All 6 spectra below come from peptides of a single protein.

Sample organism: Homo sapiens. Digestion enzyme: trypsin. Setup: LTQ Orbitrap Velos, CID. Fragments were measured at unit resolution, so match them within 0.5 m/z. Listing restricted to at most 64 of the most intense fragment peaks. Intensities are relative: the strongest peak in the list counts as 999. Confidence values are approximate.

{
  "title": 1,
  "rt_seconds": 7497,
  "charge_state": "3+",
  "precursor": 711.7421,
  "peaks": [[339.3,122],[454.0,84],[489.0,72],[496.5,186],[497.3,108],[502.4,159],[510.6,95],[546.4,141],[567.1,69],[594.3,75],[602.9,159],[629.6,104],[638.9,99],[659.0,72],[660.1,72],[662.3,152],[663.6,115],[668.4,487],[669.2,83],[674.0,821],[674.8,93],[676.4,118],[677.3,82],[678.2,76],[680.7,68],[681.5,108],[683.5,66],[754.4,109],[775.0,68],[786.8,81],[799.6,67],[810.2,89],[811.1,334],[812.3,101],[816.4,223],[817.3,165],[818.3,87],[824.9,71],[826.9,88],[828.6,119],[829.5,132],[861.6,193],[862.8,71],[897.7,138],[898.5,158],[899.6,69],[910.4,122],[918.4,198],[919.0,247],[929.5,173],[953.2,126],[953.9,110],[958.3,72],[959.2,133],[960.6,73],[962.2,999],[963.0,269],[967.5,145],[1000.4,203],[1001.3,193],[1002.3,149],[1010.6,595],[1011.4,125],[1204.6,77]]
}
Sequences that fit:
1. LPSNTLDR[+10.0083]LLALNSLYSPK[+8.0142]: 99%
Explained peaks:
mz,ion
339.3,y3
502.4,y4
602.9,b11^2+
674.0,y18^3+
754.4,y13^2+
811.1,y14^2+
816.4,y7
861.6,y15^2+
918.4,y16^2+
929.5,y8
962.2,y17^2+
1000.4,y9
1010.6,y18^2+
1204.6,b11

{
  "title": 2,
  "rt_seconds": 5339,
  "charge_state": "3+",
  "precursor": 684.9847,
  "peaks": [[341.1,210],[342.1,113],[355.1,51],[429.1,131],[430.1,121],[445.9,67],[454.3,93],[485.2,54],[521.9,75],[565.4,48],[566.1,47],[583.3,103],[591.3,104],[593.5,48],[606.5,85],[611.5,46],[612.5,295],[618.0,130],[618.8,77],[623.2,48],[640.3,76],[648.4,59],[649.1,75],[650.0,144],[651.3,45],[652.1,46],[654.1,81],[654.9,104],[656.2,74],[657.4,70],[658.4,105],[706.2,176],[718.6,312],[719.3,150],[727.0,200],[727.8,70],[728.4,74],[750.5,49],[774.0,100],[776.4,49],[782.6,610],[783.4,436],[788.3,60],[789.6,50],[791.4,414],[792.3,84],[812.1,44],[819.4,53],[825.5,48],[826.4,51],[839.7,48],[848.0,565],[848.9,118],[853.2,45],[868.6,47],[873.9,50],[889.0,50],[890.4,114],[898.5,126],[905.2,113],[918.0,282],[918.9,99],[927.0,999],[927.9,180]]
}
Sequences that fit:
1. SLGTIQQC[+57.0215]C[+57.0215]DAIDHLC[+57.0215]R[+6.0201]: 99%
Explained peaks:
mz,ion
341.1,y2
454.3,y3
583.3,y9^2+ or b6-NH3
591.3,y4
618.0,b11^2+
706.2,y5
728.4,b7
791.4,y12^2+
819.4,y6
848.0,y13^2+
890.4,y7
898.5,y14^2+
927.0,y15^2+

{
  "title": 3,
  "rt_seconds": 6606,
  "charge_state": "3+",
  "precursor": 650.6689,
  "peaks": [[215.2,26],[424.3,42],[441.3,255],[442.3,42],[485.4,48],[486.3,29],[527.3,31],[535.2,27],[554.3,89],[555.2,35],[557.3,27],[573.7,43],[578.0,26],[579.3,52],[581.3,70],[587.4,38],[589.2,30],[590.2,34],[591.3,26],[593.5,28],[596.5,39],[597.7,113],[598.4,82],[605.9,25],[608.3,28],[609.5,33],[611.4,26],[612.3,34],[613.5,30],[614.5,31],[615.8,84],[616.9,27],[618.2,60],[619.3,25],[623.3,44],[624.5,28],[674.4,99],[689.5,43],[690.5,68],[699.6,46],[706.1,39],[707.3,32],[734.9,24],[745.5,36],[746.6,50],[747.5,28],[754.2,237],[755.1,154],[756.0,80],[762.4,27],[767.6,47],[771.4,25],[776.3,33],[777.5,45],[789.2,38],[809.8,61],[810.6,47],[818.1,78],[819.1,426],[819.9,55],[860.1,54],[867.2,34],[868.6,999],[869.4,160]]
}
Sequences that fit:
1. TLVEC[+57.0215]WK[+4.0251]DC[+57.0215]LSIPYR[+6.0201]: 99%
Explained peaks:
mz,ion
215.2,b2
441.3,y3
442.3,y3 isotope
554.3,y4
555.2,y4 isotope
674.4,y10^2+
754.2,y11^2+ or y6
819.1,y12^2+
868.6,y13^2+

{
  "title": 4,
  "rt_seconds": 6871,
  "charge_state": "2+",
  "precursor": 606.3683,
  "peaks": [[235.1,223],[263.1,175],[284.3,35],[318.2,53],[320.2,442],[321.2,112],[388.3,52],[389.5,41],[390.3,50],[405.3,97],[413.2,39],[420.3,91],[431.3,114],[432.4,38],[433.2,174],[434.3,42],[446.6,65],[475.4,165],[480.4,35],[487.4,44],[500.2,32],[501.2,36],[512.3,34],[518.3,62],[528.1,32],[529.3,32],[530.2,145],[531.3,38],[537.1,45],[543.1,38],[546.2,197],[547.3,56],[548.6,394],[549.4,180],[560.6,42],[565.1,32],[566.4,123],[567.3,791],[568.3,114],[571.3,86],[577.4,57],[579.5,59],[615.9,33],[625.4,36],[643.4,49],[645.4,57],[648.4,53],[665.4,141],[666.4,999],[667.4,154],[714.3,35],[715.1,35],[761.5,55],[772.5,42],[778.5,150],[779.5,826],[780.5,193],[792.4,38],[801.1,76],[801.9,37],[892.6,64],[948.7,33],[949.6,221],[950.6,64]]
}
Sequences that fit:
1. DFGLLVFVR[+10.0083]K[+8.0142]: 99%
Explained peaks:
mz,ion
235.1,a2
263.1,b2
320.2,b3
321.2,y2
405.3,a4
420.3,y3
433.2,b4
434.3,b4 isotope
475.4,y8^2+
518.3,a5
546.2,b5
547.3,b5 isotope
548.6,y9^2+
549.4,y4-H2O
567.3,y4
568.3,y4 isotope
645.4,b6
666.4,y5
667.4,y5 isotope
761.5,y6-H2O
779.5,y6
780.5,y6 isotope
792.4,b7
892.6,y7
949.6,y8
950.6,y8 isotope

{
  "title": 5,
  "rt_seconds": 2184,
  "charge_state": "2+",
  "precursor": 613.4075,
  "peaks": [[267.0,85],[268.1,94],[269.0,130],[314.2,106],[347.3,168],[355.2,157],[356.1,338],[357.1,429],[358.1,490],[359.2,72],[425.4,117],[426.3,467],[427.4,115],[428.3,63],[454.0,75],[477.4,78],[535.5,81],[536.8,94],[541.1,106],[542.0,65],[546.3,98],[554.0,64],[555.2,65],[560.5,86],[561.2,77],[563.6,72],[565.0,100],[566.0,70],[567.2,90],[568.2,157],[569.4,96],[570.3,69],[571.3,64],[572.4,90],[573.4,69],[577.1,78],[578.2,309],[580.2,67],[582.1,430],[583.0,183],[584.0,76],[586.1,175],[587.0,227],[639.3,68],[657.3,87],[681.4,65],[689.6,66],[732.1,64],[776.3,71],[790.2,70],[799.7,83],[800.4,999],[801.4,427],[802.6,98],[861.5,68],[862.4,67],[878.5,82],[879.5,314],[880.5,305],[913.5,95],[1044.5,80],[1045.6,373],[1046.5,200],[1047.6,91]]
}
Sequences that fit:
1. AIR[+6.0201]PQIDLK[+4.0251]R[+6.0201]: 99%
Explained peaks:
mz,ion
347.3,b3
426.3,y3
427.4,y3 isotope
572.4,b5
578.2,y9^2+
657.3,a6
800.4,b7
801.4,b7 isotope
861.5,y7-H2O
879.5,y7
913.5,b8
1045.6,b9
1046.5,b9 isotope

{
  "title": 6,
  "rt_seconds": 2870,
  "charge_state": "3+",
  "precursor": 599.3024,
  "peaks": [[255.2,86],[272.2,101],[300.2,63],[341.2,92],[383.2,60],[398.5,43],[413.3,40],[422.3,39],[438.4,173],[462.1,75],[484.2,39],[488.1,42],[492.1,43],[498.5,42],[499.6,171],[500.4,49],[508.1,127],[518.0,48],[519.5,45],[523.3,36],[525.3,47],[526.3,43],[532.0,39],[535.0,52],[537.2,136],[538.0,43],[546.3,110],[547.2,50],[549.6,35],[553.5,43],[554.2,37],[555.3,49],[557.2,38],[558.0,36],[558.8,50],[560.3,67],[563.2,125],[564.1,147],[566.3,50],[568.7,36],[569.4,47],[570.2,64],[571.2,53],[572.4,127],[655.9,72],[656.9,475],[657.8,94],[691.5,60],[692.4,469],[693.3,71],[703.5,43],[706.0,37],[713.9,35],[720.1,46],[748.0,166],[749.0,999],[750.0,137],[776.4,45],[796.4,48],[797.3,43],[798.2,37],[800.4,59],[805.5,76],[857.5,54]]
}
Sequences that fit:
1. WLLAHC[+57.0215]GR[+6.0201]PQTEC[+57.0215]R[+6.0201]: 99%
Explained peaks:
mz,ion
272.2,a2
300.2,b2
341.2,y2
413.3,b3
438.4,y10^3+
484.2,b4
508.1,y8^2+
656.9,y10^2+
692.4,y11^2+
749.0,y12^2+

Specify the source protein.
DNA-dependent protein kinase catalytic subunit (PRKDC, P78527).